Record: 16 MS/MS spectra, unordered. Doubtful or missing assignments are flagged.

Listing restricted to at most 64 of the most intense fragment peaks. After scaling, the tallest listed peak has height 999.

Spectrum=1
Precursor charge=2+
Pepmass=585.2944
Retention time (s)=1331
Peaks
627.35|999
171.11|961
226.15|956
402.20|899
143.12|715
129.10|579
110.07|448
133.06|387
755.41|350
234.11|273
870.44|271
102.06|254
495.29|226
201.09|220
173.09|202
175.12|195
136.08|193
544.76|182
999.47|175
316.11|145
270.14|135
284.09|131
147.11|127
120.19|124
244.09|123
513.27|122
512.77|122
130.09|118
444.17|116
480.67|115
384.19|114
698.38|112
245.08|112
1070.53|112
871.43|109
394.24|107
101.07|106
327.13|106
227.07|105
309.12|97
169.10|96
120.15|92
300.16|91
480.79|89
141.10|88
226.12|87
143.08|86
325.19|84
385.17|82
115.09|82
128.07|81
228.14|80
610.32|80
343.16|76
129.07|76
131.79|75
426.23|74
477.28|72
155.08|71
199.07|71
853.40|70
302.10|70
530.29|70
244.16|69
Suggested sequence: VAEDGAPKPATN
Estimated probability: 0.99
Close rivals: none found
PTMs: none
Matched peaks: 627.35 [y6], 171.11 [b2], 226.15 [internal PK], 402.20 [y4], 143.12 [a2], 133.06 [y1], 755.41 [y8], 234.11 [y2], 870.44 [y9], 102.06 [immonium E], 495.29 [internal PKPAT], 201.09 [internal AE], 173.09 [internal AT], 999.47 [y10], 316.11 [internal AED], 270.14 [internal PAT], 284.09 [internal EDG-H2O], 244.09 [internal DGA], 513.27 [y5-NH3], 384.19 [y4-H2O], 698.38 [y7], 245.08 [internal ED], 101.07 [internal GA-CO], 227.07 [internal ED-H2O], 169.10 [internal AP], 300.16 [b3], 141.10 [internal AP-CO], 226.12 [internal GAP], 385.17 [y4-NH3], 610.32 [y6-NH3], 129.07 [internal GA], 155.08 [internal AT-H2O], 853.40 [y9-NH3], 302.10 [internal EDG], 530.29 [y5]

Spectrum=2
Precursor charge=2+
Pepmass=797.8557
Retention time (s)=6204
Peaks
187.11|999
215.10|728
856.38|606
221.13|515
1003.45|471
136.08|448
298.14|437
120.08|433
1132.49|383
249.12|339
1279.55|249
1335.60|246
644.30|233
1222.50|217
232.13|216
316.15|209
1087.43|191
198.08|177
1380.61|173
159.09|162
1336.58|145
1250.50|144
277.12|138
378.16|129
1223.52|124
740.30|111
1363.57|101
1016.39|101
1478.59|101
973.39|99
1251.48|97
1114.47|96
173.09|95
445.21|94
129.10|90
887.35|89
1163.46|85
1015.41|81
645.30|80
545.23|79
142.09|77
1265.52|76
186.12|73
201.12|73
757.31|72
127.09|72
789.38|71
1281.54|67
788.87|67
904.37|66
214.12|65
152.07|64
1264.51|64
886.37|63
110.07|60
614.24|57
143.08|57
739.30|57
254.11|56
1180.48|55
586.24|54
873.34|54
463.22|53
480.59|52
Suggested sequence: DVTFEFPDNYLNV with a sodium ion in place of a proton (+21.982 Da); the site is not settled
Estimated probability: 0.90
Close rivals: none found
Matched peaks: 187.11 [a2], 215.10 [b2], 221.13 [internal TF-CO], 136.08 [immonium Y], 298.14 [b3-H2O], 120.08 [immonium F], 1132.49 [y9], 249.12 [internal TF], 1279.55 [y10], 1222.50 [a10], 232.13 [y2], 316.15 [b3], 1087.43 [b9], 1380.61 [y11], 1250.50 [b10], 1363.57 [b11], 973.39 [b8], 1114.47 [y9-H2O], 445.21 [b4-H2O], 201.12 [internal VT], 214.12 [y2-H2O], 614.24 [b5], 586.24 [a5], 463.22 [b4]

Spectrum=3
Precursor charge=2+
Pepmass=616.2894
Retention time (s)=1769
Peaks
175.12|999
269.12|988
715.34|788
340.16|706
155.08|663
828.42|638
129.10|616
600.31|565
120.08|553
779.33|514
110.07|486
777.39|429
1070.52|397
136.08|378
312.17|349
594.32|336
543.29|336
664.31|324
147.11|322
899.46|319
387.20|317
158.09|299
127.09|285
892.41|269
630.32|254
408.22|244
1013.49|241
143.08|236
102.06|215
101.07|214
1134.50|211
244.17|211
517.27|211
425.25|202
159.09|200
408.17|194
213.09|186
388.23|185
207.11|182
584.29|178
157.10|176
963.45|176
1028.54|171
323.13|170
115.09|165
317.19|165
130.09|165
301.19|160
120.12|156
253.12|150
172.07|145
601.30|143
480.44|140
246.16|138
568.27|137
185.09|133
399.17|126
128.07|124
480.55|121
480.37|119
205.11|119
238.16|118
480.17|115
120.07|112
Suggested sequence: PGNALDM[+15.9949]EAAAR
Estimated probability: 0.99
Close rivals: none found
PTMs: oxidation on M7
Matched peaks: 175.12 [y1], 269.12 [b3], 715.34 [y7-CH4SO], 340.16 [b4], 155.08 [b2], 828.42 [y8-CH4SO], 600.31 [y6-CH4SO], 779.33 [y7], 1070.52 [y11-CH4SO], 312.17 [a4], 664.31 [y6], 158.09 [y1-NH3], 127.09 [a2], 892.41 [y8], 1013.49 [y10-CH4SO], 102.06 [immonium E], 1134.50 [y11], 517.27 [y5], 388.23 [y4], 584.29 [p-CH4SO++], 963.45 [y9], 323.13 [b4-NH3], 317.19 [y3], 246.16 [y2], 568.27 [b6]

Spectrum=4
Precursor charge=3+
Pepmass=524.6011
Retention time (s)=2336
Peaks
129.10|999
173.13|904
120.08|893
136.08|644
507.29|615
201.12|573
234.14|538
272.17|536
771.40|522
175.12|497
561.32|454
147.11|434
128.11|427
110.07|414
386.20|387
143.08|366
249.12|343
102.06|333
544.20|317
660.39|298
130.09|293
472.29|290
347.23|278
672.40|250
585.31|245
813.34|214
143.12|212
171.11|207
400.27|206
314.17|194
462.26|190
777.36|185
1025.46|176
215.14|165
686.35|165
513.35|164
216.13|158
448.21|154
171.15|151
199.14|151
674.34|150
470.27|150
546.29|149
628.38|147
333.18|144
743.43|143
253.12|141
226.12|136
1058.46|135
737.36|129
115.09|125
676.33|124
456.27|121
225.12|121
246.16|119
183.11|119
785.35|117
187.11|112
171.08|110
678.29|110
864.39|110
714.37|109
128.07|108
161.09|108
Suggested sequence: RLWEENDDLKPR at M+1
Estimated probability: 0.85
Close rivals: RLWEEN[+0.9840]DDLKPR 0.05
Deamidation and a 13C precursor both add about 1 Da.
PTMs: none
Matched peaks for the first candidate: 272.17 [y2], 175.12 [y1], 102.06 [immonium E], 585.31 [b4], 400.27 [y3], 513.35 [y4], 628.38 [y5], 1058.46 [b8], 456.27 [b3], 714.37 [b5]

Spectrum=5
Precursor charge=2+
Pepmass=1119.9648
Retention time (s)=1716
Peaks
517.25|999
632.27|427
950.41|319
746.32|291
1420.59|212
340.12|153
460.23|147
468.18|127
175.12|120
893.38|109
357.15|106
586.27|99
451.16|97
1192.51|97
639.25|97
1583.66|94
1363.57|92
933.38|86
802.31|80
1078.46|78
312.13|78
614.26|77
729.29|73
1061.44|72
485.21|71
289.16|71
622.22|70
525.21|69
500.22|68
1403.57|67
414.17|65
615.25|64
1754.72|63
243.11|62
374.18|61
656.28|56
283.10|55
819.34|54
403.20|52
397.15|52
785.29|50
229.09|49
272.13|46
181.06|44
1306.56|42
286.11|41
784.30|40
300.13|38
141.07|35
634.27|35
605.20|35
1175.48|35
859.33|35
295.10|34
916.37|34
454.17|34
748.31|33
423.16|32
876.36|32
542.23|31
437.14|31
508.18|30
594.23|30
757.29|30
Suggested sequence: AGGGNQGNYGGNNQGFNN[+0.9840]GGNNR
Estimated probability: 0.98
Close rivals: none found
PTMs: deamidation on N18
Matched peaks: 517.25 [y5], 632.27 [y6], 950.41 [y9], 746.32 [y7], 1420.59 [y14], 340.12 [b5-NH3], 460.23 [y4], 468.18 [b6-NH3], 175.12 [y1], 893.38 [y8], 357.15 [b5], 1192.51 [y11], 639.25 [b8-NH3], 1583.66 [y15], 1363.57 [y13], 933.38 [b11], 802.31 [b9-NH3], 1078.46 [y10], 729.29 [y7-NH3], 1061.44 [y10-NH3], 485.21 [b6], 289.16 [y2], 525.21 [b7-NH3], 500.22 [y5-NH3], 1403.57 [y14-NH3], 414.17 [internal NQGN], 615.25 [y6-NH3], 1754.72 [y17], 243.11 [b4], 656.28 [b8], 819.34 [b9], 403.20 [y3], 229.09 [internal NN], 272.13 [y2-NH3], 1306.56 [y12], 286.11 [internal GNN], 300.13 [internal GNQ], 1175.48 [y11-NH3], 859.33 [b10-NH3], 876.36 [b10], 542.23 [b7]

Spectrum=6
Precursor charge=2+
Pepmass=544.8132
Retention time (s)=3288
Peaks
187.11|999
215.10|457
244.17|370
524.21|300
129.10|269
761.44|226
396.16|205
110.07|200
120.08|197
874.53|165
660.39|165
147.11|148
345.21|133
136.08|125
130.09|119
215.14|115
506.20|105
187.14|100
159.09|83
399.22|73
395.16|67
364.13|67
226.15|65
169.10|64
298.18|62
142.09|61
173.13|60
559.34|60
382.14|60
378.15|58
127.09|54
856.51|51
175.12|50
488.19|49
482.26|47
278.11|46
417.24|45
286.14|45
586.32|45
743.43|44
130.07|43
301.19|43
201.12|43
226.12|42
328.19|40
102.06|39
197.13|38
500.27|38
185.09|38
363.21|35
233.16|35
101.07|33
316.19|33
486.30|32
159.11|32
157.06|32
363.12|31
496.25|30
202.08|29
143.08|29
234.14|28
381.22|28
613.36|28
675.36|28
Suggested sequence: DVLTTTLTPK
Estimated probability: 0.75
Close rivals: none found
Matched peaks: 187.11 [a2], 215.10 [b2], 244.17 [y2], 129.10 [y1-H2O], 761.44 [y7], 874.53 [y8], 660.39 [y6], 147.11 [y1], 345.21 [y3], 130.09 [y1-NH3], 215.14 [internal LT], 187.14 [internal LT-CO], 226.15 [y2-H2O], 298.18 [internal LTT-H2O], 559.34 [y5], 856.51 [y8-H2O], 417.24 [internal LTTT], 743.43 [y7-H2O], 328.19 [b3], 197.13 [internal LT-H2O], 316.19 [internal LTT]

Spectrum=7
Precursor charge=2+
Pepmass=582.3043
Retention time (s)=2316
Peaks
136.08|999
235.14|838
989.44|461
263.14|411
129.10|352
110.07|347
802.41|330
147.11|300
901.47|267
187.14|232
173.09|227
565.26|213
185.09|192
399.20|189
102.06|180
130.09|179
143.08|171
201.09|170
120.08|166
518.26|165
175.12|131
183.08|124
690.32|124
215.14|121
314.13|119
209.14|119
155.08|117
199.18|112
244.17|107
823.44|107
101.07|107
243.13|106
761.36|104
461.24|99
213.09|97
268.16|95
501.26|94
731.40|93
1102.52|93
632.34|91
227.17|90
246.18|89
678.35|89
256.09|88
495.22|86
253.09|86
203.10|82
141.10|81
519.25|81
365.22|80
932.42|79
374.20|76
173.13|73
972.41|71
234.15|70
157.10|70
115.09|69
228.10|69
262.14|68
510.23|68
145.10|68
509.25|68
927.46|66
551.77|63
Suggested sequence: VYVGNLGSS[-18.0106]ASK
Estimated probability: 0.70
Close rivals: VYVGNLGS[-18.0106]SASK 0.10
These differ only in where the modification sits.
Matched peaks for the first candidate: 136.08 [immonium Y], 235.14 [a2], 263.14 [b2], 129.10 [y1-H2O], 802.41 [y9], 147.11 [y1], 901.47 [y10], 130.09 [y1-NH3], 518.26 [y6], 461.24 [y5], 374.20 [y4], 234.15 [y2], 228.10 [internal SS[-18.0106]A]

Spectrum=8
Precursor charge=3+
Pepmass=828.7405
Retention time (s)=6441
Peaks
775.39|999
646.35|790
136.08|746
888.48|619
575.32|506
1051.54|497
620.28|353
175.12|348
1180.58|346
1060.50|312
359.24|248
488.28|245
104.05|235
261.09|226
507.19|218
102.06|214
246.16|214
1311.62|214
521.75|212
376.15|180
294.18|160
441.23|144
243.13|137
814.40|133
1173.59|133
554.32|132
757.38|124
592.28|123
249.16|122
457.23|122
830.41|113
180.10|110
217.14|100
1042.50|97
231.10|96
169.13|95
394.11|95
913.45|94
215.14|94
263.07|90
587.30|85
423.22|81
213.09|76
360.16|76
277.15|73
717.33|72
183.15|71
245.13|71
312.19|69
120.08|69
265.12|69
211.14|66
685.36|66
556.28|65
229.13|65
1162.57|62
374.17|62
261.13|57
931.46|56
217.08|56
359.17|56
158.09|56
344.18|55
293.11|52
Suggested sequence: LM[+15.9949]DMLPLTELMEYLEASEIAR
Estimated probability: 0.55
Close rivals: LMDM[+15.9949]LPLTELMEYLEASEIAR 0.45
These differ only in where the modification sits.
Matched peaks for the first candidate: 775.39 [y7], 646.35 [y6], 136.08 [immonium Y], 888.48 [y8], 575.32 [y5], 1051.54 [y9], 620.28 [b5], 175.12 [y1], 1180.58 [y10], 1060.50 [b9], 359.24 [y3], 488.28 [y4], 104.05 [immonium M], 261.09 [internal ME], 507.19 [b4], 102.06 [immonium E], 246.16 [y2], 1311.62 [y11], 376.15 [b3], 294.18 [internal PLT-H2O], 441.23 [internal PLTE], 243.13 [internal EL], 1173.59 [b10], 554.32 [internal PLTEL], 757.38 [y7-H2O], 592.28 [a5], 249.16 [internal YL-CO], 830.41 [b7], 217.14 [internal ML-CO], 1042.50 [b9-H2O], 231.10 [internal TE], 394.11 [internal M[+15.9949]DM], 913.45 [b8-H2O], 215.14 [internal LT], 263.07 [internal M[+15.9949]D], 213.09 [internal TE-H2O], 360.16 [internal DML], 277.15 [internal YL], 717.33 [b6], 183.15 [internal LP-CO], 245.13 [internal ML], 312.19 [internal PLT], 265.12 [internal EY-CO], 211.14 [internal LP], 685.36 [internal PLTELM], 556.28 [b5-CH4SO], 229.13 [y2-NH3], 1162.57 [y10-H2O], 374.17 [internal ELM], 261.13 [b2], 931.46 [b8], 217.08 [internal SE], 158.09 [y1-NH3], 344.18 [internal LTE], 293.11 [internal EY]

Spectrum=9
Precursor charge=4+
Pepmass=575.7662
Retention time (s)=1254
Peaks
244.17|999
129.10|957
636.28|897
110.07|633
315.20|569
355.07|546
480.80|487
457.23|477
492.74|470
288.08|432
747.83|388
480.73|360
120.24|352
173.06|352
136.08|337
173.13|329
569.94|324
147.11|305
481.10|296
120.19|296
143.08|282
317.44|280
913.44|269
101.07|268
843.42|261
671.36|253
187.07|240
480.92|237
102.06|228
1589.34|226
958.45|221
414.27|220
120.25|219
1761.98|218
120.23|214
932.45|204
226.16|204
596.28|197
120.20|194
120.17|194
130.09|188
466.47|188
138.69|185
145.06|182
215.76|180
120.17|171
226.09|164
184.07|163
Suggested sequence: RKEQGEGGAAN[+0.9840]GDADGDEQVAPK
Estimated probability: 0.90
Close rivals: none found
PTMs: deamidation on N11
Matched peaks: 244.17 [y2], 129.10 [y1-H2O], 636.28 [b13++], 315.20 [y3], 457.23 [b9++], 492.74 [b10++], 288.08 [internal N[+0.9840]GD], 147.11 [y1], 913.44 [b9], 101.07 [immonium Q], 843.42 [y8], 671.36 [y6], 102.06 [immonium E], 958.45 [y9], 414.27 [y4], 226.16 [y2-H2O], 130.09 [y1-NH3]

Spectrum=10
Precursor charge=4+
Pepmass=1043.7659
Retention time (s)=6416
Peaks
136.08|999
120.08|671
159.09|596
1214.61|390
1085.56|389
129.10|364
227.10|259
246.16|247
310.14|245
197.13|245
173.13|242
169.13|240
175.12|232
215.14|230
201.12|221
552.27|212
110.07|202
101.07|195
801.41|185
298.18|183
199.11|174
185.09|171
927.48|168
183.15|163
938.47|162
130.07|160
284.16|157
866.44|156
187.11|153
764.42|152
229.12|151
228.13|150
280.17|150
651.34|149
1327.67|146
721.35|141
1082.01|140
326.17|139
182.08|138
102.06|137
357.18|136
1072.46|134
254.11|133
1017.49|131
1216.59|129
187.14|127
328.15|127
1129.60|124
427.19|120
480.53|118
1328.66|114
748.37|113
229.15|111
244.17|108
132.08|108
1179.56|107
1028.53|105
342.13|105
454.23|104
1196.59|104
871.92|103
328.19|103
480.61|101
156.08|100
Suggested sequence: EINPVDDGVVIIN[+0.9840]EAAAHVSTDGSPETLIEGTYLVTFER
Estimated probability: 0.70
Close rivals: EINPVDDGVVIINEAAAHVSTDGSPETLIEGTYLVTFER at M+1 0.15
Deamidation and a 13C precursor both add about 1 Da.
Matched peaks for the first candidate: 136.08 [immonium Y], 120.08 [immonium F], 1214.61 [y10], 1085.56 [y9], 175.12 [y1], 215.14 [a2], 552.27 [y4], 110.07 [immonium H], 927.48 [y7], 764.42 [y6], 651.34 [y5], 1327.67 [y11], 326.17 [y5++], 102.06 [a1], 357.18 [b3], 1028.53 [y8], 454.23 [b4], 1196.59 [y10-H2O]

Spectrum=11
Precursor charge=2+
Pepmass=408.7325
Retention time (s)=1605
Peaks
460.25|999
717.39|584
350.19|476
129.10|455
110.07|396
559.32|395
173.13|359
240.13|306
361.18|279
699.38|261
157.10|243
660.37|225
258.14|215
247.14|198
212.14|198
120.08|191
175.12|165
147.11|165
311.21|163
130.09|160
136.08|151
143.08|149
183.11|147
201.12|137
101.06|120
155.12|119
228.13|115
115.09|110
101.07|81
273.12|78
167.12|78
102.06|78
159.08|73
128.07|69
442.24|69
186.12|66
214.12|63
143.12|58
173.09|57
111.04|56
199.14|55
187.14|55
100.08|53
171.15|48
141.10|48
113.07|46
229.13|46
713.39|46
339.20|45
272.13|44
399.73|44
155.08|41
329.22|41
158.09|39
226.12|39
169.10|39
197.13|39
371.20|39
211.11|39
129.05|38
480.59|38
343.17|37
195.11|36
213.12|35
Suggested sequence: VTK[+27.9949]GGAGAK
Estimated probability: 0.90
Close rivals: none found
PTMs: formylation on K3
Matched peaks: 460.25 [y6], 717.39 [y8], 350.19 [y8-H2O++], 129.10 [y1-H2O], 173.13 [a2], 699.38 [y8-H2O], 258.14 [y3-NH3], 147.11 [y1], 130.09 [y1-NH3], 183.11 [b2-H2O], 201.12 [b2], 339.20 [b3-H2O], 399.73 [p-H2O++], 329.22 [a3]

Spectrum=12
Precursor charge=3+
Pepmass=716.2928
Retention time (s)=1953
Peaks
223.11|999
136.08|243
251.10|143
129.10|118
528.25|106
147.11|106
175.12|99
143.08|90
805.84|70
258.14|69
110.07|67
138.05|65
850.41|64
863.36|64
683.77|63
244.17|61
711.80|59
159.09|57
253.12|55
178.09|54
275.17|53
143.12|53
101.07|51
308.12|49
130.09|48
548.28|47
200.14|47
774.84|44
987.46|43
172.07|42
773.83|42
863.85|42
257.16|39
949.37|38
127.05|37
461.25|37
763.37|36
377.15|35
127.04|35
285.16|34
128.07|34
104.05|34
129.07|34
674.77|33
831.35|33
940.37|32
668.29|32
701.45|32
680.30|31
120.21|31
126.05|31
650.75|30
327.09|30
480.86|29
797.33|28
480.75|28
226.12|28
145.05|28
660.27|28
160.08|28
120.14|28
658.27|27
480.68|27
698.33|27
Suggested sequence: SYGNN[+0.9840]GMSSNM[+15.9949]HSTNSWQK
Estimated probability: 0.85
Close rivals: none found
PTMs: deamidation on N5 and oxidation on M11
Matched peaks: 223.11 [a2], 136.08 [immonium Y], 251.10 [b2], 129.10 [y1-H2O], 147.11 [y1], 805.84 [y14++], 258.14 [y2-NH3], 110.07 [immonium H], 850.41 [y7], 863.36 [y15++], 711.80 [y12++], 159.09 [immonium W], 275.17 [y2], 101.07 [immonium Q], 308.12 [b3], 130.09 [y1-NH3], 548.28 [y4], 987.46 [y8], 172.07 [internal GN], 773.83 [y14-CH4SO++], 257.16 [y2-H2O], 461.25 [y3], 763.37 [y6], 104.05 [immonium M], 831.35 [y15-CH4SO++], 940.37 [y17-NH3++], 668.29 [y11++], 797.33 [y14-NH3++]

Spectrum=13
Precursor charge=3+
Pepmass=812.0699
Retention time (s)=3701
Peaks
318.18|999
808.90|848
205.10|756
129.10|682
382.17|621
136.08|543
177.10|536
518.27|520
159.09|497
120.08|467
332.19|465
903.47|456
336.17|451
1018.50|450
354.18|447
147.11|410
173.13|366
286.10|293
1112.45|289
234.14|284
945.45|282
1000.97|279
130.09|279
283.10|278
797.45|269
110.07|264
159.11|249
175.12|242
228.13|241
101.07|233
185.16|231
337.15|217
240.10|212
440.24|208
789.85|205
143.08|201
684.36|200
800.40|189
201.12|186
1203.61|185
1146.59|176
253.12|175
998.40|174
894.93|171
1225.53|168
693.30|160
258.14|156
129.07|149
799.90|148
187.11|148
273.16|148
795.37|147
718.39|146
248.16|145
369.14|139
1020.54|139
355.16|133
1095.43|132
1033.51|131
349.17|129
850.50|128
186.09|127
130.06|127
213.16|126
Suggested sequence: GFIVQTGDPTNTGKN[+0.9840]GQSIWGQK
Estimated probability: 0.99
Close rivals: none found
PTMs: deamidation on N15
Matched peaks: 318.18 [b3], 808.90 [y15++], 205.10 [b2], 129.10 [y1-H2O], 177.10 [a2], 518.27 [y4], 159.09 [immonium W], 120.08 [immonium F], 332.19 [y3], 903.47 [y8], 1018.50 [y9], 147.11 [y1], 173.13 [internal SI-CO], 945.45 [y18++], 1000.97 [y19-NH3++], 130.09 [y1-NH3], 228.13 [internal VQ], 101.07 [immonium Q], 185.16 [internal IV-CO], 800.40 [b8-H2O], 201.12 [internal SI], 1203.61 [y11], 1146.59 [y10], 894.93 [y17++], 258.14 [y2-NH3], 799.90 [y15-H2O++], 718.39 [y6], 186.09 [internal GQ], 213.16 [internal IV]

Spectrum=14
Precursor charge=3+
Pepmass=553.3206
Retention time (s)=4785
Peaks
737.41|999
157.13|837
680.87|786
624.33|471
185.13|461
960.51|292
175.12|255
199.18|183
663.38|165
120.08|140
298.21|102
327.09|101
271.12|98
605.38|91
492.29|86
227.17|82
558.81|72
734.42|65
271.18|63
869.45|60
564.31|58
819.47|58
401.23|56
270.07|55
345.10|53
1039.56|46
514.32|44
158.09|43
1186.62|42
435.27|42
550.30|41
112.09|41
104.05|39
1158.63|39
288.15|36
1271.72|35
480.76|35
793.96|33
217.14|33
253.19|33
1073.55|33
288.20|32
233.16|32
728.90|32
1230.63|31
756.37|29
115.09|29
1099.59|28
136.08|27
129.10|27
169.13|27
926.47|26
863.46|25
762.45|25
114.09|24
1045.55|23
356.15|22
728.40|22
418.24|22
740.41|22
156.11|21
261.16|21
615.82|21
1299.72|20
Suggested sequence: ALLLMRPEELGFLR
Estimated probability: 0.99
Close rivals: none found
PTMs: none
Matched peaks: 737.41 [y12++], 157.13 [a2], 680.87 [y11++], 624.33 [y10++], 185.13 [b2], 960.51 [y8], 175.12 [y1], 199.18 [internal LL-CO], 120.08 [immonium F], 298.21 [b3], 605.38 [y5], 492.29 [y4], 227.17 [internal LL], 558.81 [y9++], 734.42 [y6], 271.18 [y2-NH3], 401.23 [internal LMR], 514.32 [internal LLMR], 158.09 [y1-NH3], 435.27 [y3], 550.30 [y9-NH3++], 112.09 [immonium R-NH3], 104.05 [immonium M], 288.15 [internal MR], 480.76 [y8++], 793.96 [y13++], 288.20 [y2], 233.16 [internal FL-CO], 728.90 [y12-NH3++], 1230.63 [y10-NH3], 1099.59 [y9-NH3], 863.46 [y7], 356.15 [internal PEE], 418.24 [y3-NH3], 261.16 [internal FL], 615.82 [y10-NH3++]

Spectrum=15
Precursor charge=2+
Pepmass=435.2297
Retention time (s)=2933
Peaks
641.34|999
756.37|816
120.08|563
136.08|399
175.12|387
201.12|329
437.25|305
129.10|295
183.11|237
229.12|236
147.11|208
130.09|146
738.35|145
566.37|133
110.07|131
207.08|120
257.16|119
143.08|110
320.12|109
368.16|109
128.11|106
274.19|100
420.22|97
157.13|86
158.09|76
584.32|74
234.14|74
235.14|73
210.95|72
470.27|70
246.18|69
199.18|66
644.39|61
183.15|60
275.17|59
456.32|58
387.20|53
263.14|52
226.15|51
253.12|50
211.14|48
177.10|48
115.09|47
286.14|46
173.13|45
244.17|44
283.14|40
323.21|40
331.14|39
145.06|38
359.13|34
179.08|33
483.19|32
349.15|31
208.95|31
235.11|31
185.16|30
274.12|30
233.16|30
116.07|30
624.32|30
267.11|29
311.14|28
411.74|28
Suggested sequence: LN[+0.9840]GFYVR
Estimated probability: 0.99
Close rivals: none found
PTMs: deamidation on N2
Matched peaks: 641.34 [y5], 756.37 [y6], 120.08 [immonium F], 136.08 [immonium Y], 175.12 [y1], 201.12 [a2], 437.25 [y3], 229.12 [b2], 257.16 [y2-NH3], 320.12 [internal N[+0.9840]GF], 368.16 [internal GFY], 274.19 [y2], 420.22 [y3-NH3], 158.09 [y1-NH3], 584.32 [y4], 235.14 [internal YV-CO], 263.14 [internal YV], 286.14 [b3], 283.14 [internal FY-CO], 483.19 [internal N[+0.9840]GFY], 624.32 [y5-NH3], 311.14 [internal FY]

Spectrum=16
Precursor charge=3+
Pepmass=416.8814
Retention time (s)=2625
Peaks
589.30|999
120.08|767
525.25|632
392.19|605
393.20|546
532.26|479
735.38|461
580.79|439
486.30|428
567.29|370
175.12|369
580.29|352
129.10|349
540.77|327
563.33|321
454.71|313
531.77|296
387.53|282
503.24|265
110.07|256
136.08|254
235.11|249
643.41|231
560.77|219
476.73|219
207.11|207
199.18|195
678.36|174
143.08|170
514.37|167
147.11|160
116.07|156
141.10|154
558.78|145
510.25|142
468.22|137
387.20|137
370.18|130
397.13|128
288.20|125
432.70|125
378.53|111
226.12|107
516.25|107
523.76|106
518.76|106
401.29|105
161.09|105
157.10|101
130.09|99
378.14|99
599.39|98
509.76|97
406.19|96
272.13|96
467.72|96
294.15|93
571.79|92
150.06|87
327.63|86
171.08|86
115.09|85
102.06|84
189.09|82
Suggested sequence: not identified

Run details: Source species: Drosophila melanogaster. The proteins had been digested by trypsin. These are HCD spectra acquired on Q Exactive.